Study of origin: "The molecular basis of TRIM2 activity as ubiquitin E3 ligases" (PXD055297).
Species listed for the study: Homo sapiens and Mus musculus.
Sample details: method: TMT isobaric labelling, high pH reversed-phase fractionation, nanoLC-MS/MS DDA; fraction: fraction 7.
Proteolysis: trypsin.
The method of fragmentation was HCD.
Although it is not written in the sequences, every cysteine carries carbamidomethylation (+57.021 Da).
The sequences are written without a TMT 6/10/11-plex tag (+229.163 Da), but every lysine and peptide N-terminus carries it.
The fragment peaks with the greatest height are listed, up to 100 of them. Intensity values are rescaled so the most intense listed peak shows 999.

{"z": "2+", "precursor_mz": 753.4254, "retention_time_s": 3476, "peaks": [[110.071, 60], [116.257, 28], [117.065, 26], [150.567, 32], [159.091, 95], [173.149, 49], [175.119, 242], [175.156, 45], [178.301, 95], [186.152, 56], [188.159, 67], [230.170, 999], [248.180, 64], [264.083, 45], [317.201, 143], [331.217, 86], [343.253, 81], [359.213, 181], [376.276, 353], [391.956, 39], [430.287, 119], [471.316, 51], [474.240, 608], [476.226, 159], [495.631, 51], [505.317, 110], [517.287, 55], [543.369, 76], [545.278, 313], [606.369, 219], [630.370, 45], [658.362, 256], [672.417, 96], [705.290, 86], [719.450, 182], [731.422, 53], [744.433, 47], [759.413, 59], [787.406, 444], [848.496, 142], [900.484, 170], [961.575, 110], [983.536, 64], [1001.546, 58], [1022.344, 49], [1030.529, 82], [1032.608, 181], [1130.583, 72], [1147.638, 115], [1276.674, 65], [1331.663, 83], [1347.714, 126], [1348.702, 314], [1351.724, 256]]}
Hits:
1. EDALELTEK	confident, 99%
Elemental formula: C60[13C]8H114N12[15N]2O23
Mass error: -1.8 ppm
Bonds covered: 8 of 8
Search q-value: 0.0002
Precursor neutral mass: 1504.836 Da
Identified fragments: 230.170 = intact tag, 331.217 = a1, 359.213 = b1, 376.276 = y1, 474.240 = b2, 505.317 = y2, 517.287 = a3, 545.278 = b3, 606.369 = y3, 630.370 = a4, 658.362 = b4, 719.450 = y4, 744.433 = parent-H2O²⁺, 759.413 = a5, 787.406 = b5, 848.496 = y5, 900.484 = b6, 961.575 = y6, 983.536 = b7-H2O, 1001.546 = b7, 1032.608 = y7, 1130.583 = b8, 1147.638 = y8